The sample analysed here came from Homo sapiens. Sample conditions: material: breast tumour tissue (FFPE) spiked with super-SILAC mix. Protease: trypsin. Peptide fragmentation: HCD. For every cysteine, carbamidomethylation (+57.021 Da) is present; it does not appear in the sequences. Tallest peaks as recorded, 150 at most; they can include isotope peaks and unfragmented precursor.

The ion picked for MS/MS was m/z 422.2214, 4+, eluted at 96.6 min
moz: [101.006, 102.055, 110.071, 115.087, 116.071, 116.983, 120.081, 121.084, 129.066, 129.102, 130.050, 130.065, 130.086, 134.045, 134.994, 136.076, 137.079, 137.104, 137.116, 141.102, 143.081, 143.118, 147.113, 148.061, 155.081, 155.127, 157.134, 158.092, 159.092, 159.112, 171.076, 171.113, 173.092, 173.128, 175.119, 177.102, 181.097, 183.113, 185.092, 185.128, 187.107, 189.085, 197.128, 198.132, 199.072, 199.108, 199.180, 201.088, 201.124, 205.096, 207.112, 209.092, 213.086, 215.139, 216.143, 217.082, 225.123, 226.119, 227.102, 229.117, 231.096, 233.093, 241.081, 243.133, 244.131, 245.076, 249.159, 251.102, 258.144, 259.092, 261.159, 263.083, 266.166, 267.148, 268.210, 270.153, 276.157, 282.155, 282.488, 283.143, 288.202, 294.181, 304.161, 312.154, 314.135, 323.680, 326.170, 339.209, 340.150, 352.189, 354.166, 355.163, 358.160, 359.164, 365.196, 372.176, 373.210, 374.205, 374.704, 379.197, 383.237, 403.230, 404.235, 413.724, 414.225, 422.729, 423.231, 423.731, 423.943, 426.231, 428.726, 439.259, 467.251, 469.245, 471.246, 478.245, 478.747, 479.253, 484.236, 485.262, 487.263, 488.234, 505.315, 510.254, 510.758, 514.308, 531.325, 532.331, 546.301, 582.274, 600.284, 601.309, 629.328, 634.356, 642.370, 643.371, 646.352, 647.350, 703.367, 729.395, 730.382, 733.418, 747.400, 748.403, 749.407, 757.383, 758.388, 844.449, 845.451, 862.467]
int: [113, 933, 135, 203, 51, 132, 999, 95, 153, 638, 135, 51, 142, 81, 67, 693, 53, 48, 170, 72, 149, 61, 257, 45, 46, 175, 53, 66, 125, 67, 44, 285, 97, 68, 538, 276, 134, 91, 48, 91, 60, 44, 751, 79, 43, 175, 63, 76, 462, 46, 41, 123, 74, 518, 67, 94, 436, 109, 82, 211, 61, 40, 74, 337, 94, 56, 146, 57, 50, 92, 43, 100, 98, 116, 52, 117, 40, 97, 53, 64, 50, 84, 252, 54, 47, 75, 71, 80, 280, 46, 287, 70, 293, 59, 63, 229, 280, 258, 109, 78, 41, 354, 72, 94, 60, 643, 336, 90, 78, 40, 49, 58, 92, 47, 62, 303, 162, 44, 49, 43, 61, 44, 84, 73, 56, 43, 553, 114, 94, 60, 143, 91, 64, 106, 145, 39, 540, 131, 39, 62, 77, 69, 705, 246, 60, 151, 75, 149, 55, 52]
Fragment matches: 175.119 is y1 +R, 304.161 is y2 +E, 403.230 is y3 +V, 531.325 is y4 +K, 266.166 is y4++, 646.352 is y5 +D, 323.680 is y5++, 747.400 is y6 +T, 374.205 is y6++, 844.449 is y7 +P, 282.155 is y7+++, 601.309 is y10++ +DIE, 243.133 is b2 +EI, 372.176 is b3 +E, 485.262 is b4 +I, 600.284 is b5 +D, 158.092 is y1-NH3, 629.328 is y5-NH3, 729.395 is y6-H2O, 365.196 is y6-H2O++, 413.724 is y7-H2O++, 478.245 is y8-H2O++, 225.123 is b2-H2O, 354.166 is b3-H2O, 467.251 is b4-H2O, 582.274 is b5-H2O, 102.055 is a1, 215.139 is a2, 314.135 is PTD internal, 340.150 is EID-H2O internal, 358.160 is EID internal, 471.246 is IEID internal, 216.143 is a2 iso1, 282.488 is y7+++ iso1, 359.164 is EID internal iso1, 374.704 is y6++ iso1, 404.235 is y3 iso1, 414.225 is y7-H2O++ iso1, 478.747 is y8-H2O++ iso1, 479.253 is y8-H2O++ iso2, 532.331 is y4 iso1, 647.350 is y5 iso1, 748.403 is y6 iso1, 749.407 is y6 iso2, 845.451 is y7 iso1
Putative IDs: {"EIEIDIEPTDKVER": "99%"}
Molecular formula: C72H120N18O28
Precursor error: +2.7 ppm
Measured neutral mass: 1684.856 Da
Stretches of unproven order: E1-I2, I6-E7